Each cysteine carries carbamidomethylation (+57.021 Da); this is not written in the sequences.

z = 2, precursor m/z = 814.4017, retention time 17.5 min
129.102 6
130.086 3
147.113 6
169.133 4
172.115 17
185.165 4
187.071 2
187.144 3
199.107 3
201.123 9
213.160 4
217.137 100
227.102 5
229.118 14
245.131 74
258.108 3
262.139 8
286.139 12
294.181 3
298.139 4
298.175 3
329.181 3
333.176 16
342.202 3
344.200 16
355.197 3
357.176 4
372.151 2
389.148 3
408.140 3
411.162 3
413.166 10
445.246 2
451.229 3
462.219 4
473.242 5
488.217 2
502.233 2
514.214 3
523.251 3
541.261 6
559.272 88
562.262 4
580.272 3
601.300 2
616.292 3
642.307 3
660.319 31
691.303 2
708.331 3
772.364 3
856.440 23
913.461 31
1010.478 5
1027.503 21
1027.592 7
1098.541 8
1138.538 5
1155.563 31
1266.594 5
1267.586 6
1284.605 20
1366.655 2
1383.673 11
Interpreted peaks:
147.113	y1
262.139	y2
333.176	y3
462.219	y4
559.272	y5
660.319	y6
856.440	y8
913.461	y9
1027.503	y10
1098.541	y11
1155.563	y12
1284.605	y13
1383.673	y14
245.131	b2
344.200	b3
473.242	b4
601.300	b6
772.364	b8
1366.655	b14
129.102	y1-H2O
130.086	y1-NH3
541.261	y5-H2O
642.307	y6-H2O
1010.478	y10-NH3
1138.538	y12-NH3
1266.594	y13-H2O
1267.586	y13-NH3
217.137	a2
445.246	a4
185.165	int IV-CO
187.071	int EG
199.107	int TP
201.123	int VT
213.160	int IV
227.102	int PE
229.118	int VE
258.108	int EGA
286.139	int VEG
298.139	int PEA
298.175	int PVT
342.202	int IVE
355.197	int GPVT
357.176	int VEGA
372.151	int EGAN
413.166	int PEAD
Putative peptide: MIVEGANGPVTPEADK
Estimated confidence: 99%
Share of listed intensity explained: 90%
Bond coverage: 13 of 15
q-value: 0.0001
Measured neutral mass: 1626.789 Da
Order taken from the database: M1-I2, P9-V10

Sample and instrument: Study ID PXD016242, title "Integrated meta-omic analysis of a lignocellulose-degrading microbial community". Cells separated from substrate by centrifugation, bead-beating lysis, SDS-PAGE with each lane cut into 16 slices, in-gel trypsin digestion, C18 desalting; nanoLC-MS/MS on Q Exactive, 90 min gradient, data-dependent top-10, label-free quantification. Sample details: organism: SEM1b microbial consortium (Ruminiclostridium thermocellum, Coprothermobacter proteolyticus, Methanothermobacter thermautotrophicus and others); material: cells from culture; medium: spruce cellulose medium; time: 13 h. Digestion was done with trypsin. Instrument: Q Exactive, HCD.